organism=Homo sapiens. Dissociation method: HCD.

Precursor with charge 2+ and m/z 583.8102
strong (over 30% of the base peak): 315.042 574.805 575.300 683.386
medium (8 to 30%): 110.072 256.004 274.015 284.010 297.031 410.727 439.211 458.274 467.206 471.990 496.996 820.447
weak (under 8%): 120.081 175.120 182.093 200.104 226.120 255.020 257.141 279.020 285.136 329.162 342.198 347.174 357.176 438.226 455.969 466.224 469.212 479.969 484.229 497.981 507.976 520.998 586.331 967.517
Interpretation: QAFHPQPVSR - almost certain, 99%
Elemental formula: C52H79N17O14
Calculated monoisotopic mass: 1165.5992 Da
Matched intensity: 63%
Protein: Leucine-rich repeats and immunoglobulin-like domains protein 1 (LRIG1, Q96JA1)
Taxon: Homo sapiens
Observed mass: 1165.606 Da
Interpreted peaks: [(110.07, "imm. H"), (120.08, "imm. F"), (175.12, "y1"), (182.09, "b2-H2O"), (200.10, "b2"), (226.12, "int(PQ)"), (257.14, "int(FH-CO)"), (285.14, "int(FH)"), (329.16, "b3-H2O"), (342.20, "y6++"), (347.17, "b3"), (410.73, "y7++"), (458.27, "y4"), (466.22, "b4-H2O"), (467.21, "b4-NH3"), (484.23, "b4"), (574.81, "precursor-H2O++"), (575.30, "precursor-NH3++"), (586.33, "y5"), (683.39, "y6"), (820.45, "y7"), (967.52, "y8")]